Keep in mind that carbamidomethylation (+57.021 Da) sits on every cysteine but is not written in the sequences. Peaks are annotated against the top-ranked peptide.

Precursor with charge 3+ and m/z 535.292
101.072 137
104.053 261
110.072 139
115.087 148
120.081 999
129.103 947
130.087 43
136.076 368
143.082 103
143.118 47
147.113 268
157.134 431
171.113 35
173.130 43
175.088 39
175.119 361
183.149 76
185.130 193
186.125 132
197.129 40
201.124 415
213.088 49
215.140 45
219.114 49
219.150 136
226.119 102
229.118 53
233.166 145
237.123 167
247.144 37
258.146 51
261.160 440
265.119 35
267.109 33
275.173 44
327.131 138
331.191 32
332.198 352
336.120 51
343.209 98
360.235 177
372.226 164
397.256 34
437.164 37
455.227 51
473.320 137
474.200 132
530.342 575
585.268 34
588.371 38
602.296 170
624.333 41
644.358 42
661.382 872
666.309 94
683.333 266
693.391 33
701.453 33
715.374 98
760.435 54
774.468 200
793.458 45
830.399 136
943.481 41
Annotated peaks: 175.119 [y1], 360.235 [y3], 473.320 [y4], 530.342 [y5], 661.382 [y6], 331.191 [y6 2+], 774.468 [y7], 624.333 [y11 2+], 229.118 [b2], 683.333 [b6], 830.399 [b7], 943.481 [b8], 715.374 [b13 2+], 343.209 [y3-NH3], 644.358 [y6-NH3], 666.309 [b6-NH3], 201.124 [a2], 143.118 [int GI-CO], 171.113 [int GI], 186.125 [int GK], 213.088 [int PD], 233.166 [int FL-CO], 261.160 [int FL], 327.131 [int PDN], 455.227 [int KPDN], 474.200 [int PDNF], 104.053 [imm(M)], 120.081 [imm(F)]
Possible sequences:
  DIKPDNFLMGIGKR (0.99)
Mods: none
Formula: C71H118N20O20S
Calculated mass: 1602.8552 Da
Explained intensity: 56%
Bonds covered: 9 of 13
Taxon: Neurospora crassa
Measured neutral mass: 1602.854 Da
Order taken from the database: D1-I2, P4-N6, G12-K13

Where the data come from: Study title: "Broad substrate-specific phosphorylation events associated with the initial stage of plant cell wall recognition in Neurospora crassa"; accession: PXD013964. Taxon: Neurospora crassa. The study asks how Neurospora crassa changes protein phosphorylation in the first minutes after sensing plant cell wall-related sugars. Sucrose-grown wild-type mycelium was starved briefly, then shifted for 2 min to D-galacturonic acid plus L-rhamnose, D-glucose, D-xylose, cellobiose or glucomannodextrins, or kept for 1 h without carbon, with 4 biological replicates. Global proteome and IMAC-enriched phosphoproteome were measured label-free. Recorded for this sample: strain: FGSC 2489; genotype: wild type; medium: Vogel's salts, pre-grown on 2% sucrose; treatment: D-xylose; dose: 2 mM; time: 2 minute. Digestion enzyme: trypsin. The instrument in this experiment was Q Exactive.